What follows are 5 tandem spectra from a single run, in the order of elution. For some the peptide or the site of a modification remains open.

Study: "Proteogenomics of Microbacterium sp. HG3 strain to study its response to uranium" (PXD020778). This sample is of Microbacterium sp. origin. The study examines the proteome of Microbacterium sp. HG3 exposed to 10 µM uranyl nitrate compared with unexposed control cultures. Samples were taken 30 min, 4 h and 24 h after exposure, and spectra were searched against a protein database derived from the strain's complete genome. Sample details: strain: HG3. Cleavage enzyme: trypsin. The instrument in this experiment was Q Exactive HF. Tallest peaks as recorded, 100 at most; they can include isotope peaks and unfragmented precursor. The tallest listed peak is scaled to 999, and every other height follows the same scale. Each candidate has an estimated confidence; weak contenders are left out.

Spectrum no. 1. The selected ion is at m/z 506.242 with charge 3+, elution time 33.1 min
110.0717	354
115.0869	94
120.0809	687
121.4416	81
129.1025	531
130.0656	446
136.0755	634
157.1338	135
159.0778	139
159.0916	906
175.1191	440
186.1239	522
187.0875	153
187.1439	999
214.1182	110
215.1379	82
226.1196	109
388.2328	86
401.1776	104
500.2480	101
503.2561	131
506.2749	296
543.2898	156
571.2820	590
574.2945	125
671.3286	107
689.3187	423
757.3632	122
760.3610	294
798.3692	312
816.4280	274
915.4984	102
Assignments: 175.1191 is y1 +R, 388.2328 is y3 +NV, 503.2561 is y4 +N(deam), 574.2945 is y5 +A, 689.3187 is y6 +D, 760.3610 is y7 +A, 401.1776 is b3 +RDE, 500.2480 is b4 +V, 571.2820 is b5 +A, 757.3632 is b6 +W, 543.2898 is a5, 159.0916 is imm. W
Peptide candidates:
1. RDEVAWADAN(deam)NVR, probability 0.90
2. RDEVAWADANN(deam)VR, probability 0.10
Positional isomers that this scan does not fully resolve.

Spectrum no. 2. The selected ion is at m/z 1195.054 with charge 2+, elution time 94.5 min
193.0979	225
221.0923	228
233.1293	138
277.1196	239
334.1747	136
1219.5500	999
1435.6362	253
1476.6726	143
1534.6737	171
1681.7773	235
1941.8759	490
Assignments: 1219.5500 is y10, 1435.6362 is y12 +TD, 1534.6737 is y13 +V, 1681.7773 is y14 +F, 1941.8759 is y16 +PY, 221.0923 is b2 +GY, 334.1747 is b3 +I, 193.0979 is a2, 277.1196 is internal-FE
Peptide candidates:
1. GYINPYFVTDPERQEAVFED, probability 0.45
2. GYLNPYFVTDPERQEAVFED, probability 0.45
The sequence fits with Ile and with Leu.

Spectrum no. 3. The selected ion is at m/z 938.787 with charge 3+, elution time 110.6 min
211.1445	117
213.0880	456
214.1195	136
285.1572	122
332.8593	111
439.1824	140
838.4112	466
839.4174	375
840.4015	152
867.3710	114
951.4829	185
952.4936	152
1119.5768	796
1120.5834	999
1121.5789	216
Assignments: 838.4112 is y8, 951.4829 is y9 +L, 1119.5768 is y11 +PA, 285.1572 is internal-AVN, 439.1824 is internal-EPDP, 839.4174 is y8 M+1, 952.4936 is y9 M+1, 1120.5834 is y11 M+1, 1121.5789 is y11 M+2
Peptide candidates:
1. GEPDPESWEALAGAVNAPALGETFSAAR isolated at M+1, probability 0.60
2. another sequence or form, probability 0.40

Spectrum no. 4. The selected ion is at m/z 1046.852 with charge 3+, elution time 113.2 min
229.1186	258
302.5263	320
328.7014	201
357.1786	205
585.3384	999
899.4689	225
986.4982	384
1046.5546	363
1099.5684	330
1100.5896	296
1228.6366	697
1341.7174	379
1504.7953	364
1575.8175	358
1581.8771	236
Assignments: 585.3384 is y5, 899.4689 is y8 +AQD, 1099.5684 is y10 +TV, 229.1186 is b2 +DL, 357.1786 is b3 +Q
Peptide candidates:
1. DLQTSYDAYFSVVDLHAITVAQDPAELR isolated at M+1, probability 0.60
2. another sequence or form, probability 0.40

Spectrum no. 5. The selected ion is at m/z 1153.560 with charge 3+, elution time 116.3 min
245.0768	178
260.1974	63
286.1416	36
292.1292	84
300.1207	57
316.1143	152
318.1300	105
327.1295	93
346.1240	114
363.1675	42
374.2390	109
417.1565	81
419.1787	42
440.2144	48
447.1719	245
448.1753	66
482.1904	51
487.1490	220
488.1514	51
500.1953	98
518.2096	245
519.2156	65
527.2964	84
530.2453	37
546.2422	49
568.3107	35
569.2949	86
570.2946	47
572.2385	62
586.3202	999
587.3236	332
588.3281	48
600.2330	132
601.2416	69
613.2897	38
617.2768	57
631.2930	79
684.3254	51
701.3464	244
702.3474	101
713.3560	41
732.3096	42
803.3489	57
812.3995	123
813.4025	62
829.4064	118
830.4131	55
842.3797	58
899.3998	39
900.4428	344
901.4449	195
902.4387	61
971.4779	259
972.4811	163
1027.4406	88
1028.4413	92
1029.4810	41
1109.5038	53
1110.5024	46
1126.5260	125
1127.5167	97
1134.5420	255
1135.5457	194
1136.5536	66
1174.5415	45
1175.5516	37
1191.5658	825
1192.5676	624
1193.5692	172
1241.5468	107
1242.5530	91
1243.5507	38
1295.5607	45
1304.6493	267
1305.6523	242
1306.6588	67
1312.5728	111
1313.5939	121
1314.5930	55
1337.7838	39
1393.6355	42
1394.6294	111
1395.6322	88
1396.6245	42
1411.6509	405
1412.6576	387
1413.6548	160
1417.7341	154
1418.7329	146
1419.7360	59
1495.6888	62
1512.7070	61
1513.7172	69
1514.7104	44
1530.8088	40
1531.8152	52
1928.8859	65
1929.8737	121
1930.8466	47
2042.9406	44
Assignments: 260.1974 is y2 +LK, 374.2390 is y3 +N, 586.3202 is y5 +PD, 701.3464 is y6 +D, 829.4064 is y7 +Q, 900.4428 is y8 +A, 971.4779 is y9 +A, 1134.5420 is y10 +Y, 1191.5658 is y11 +G, 1304.6493 is y12 +I, 1417.7341 is y13 +L, 1530.8088 is y14 +I, 487.1490 is b4, 600.2330 is b5 +L, 842.3797 is b7 +KN, 899.3998 is b8 +G, 1027.4406 is b9 +Q, 1126.5260 is b10 +V, 1241.5468 is b11 +D, 1312.5728 is b12 +A, 1411.6509 is b13 +V, 1512.7070 is b14 +T, 568.3107 is y5-H2O, 569.2949 is y5-NH3, 684.3254 is y6-NH3, 1174.5415 is y11-NH3, 1109.5038 is b10-NH3, 1295.5607 is b12-NH3, 1393.6355 is b13-H2O, 1394.6294 is b13-NH3, 1495.6888 is b14-NH3, 572.2385 is a5, 245.0768 is internal-ED, 286.1416 is internal-VDA, 292.1292 is internal-GYA, 300.1207 is internal-TTD-H2O, 316.1143 is internal-DEA, 318.1300 is internal-TTD, 327.1295 is internal-PDN, 346.1240 is internal-TDE, 363.1675 is internal-GYAA, 440.2144 is internal-PDNL, 447.1719 is internal-TTDE, 448.1753 is internal-TTDE M+1, 488.1514 is b4 M+1, 570.2946 is y5-NH3 M+1, 587.3236 is y5 M+1, 588.3281 is y5 M+2, 601.2416 is b5 M+1, 702.3474 is y6 M+1, 830.4131 is y7 M+1, 901.4449 is y8 M+1, 972.4811 is y9 M+1, 1028.4413 is b9 M+1, 1110.5024 is b10-NH3 M+1, 1135.5457 is y10 M+1, 1136.5536 is y10 M+2, 1175.5516 is y11-NH3 M+1, 1192.5676 is y11 M+1, 1193.5692 is y11 M+2, 1242.5530 is b11 M+1, 1243.5507 is b11 M+2, 1305.6523 is y12 M+1, 1306.6588 is y12 M+2, 1395.6322 is b13-NH3 M+1, 1396.6245 is b13-NH3 M+2, 1412.6576 is b13 M+1, 1413.6548 is b13 M+2, 1418.7329 is y13 M+1, 1419.7360 is y13 M+2, 1513.7172 is b14 M+1, 1514.7104 is b14 M+2, 1531.8152 is y14 M+1
Peptide candidates:
1. C(pyrocam)VEDLKNGQVDAVTTDEAILIGYAAQDPDNLK, probability 0.70
2. another sequence or form, probability 0.30